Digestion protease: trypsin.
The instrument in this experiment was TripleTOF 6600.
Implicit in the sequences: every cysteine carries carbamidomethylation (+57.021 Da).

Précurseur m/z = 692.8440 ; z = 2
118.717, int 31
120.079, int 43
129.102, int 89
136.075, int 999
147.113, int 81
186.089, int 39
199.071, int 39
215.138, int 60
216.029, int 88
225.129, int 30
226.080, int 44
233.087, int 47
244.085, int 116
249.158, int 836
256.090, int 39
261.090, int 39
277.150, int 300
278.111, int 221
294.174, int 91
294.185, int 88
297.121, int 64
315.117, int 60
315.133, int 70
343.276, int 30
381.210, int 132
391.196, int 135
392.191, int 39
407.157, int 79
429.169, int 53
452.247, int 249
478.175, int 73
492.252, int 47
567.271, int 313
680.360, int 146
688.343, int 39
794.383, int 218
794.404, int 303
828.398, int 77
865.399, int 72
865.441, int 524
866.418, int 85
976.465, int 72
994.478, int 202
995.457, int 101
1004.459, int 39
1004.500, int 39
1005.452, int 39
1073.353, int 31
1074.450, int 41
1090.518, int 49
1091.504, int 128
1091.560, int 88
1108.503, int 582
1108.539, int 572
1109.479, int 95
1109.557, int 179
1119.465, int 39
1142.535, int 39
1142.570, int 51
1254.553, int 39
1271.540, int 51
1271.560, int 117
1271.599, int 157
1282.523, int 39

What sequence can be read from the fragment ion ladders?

The uncharged mass of the precursor at m/z 692.8440 (2+) is 1383.673 Da.

Reading the y ions from the C-terminus, with water plus a proton (19.018) as the start:
y1 147.113: +128.095 = K
y2 294.185: +147.072 = F
y3 381.210: +87.025 = S
y4 452.247: +71.037 = A
y5 567.271: +115.024 = D
y6 680.360: +113.089 = L/I
y7 794.404: +114.044 = N
y8 865.441: +71.037 = A
y9 994.478: +129.037 = E
y10 1108.539: +114.061 = N
y11 1271.599: +163.060 = Y
Delta (MH+ - last y): 113.08 = L/I

b ladder, starting at 1.007 for a proton, read from the N-terminus:
b2 277.150: +276.143 = a gap that could be L/I + Y
b3 391.196: +114.046 = N
b? 1004.459: +613.263 = an open gap
b? 1091.504: +87.045 = S
Last b -> MH+ - H2O (whole peptide): 275.17 = a gap that could be F + K

Match = IYNEANIDASFK, mass (calc.) = 1383.667 Da. Note that the steps do not separate L from I.

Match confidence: 0.99
Interpreted peaks: 120.08 [F immonium] | 129.10 [y_1-H2O] | 136.08 [Y immonium] | 147.11 [y_1] | 186.09 [int AN] | 249.16 [a_2] | 277.15 [b_2] | 278.11 [int YN] | 294.19 [y_2] | 297.12 [int NEA-H2O] | 315.13 [int NEA] | 381.21 [y_3] | 391.20 [b_3] | 407.16 [int YNE] | 429.17 [int NEAN] | 452.25 [y_4] | 567.27 [y_5] | 680.36 [y_6] | 794.40 [y_7] | 865.44 [y_8] | 976.47 [y_9-H2O] | 994.48 [y_9] | 1004.46 [b_9] | 1005.45 [b_9 iso1] | 1074.45 [b_10-NH3] | 1090.52 [y_10-H2O] | 1091.50 [b_10] | 1108.54 [y_10] | 1109.56 [y_10 iso1] | 1254.55 [y_11-NH3] | 1271.60 [y_11]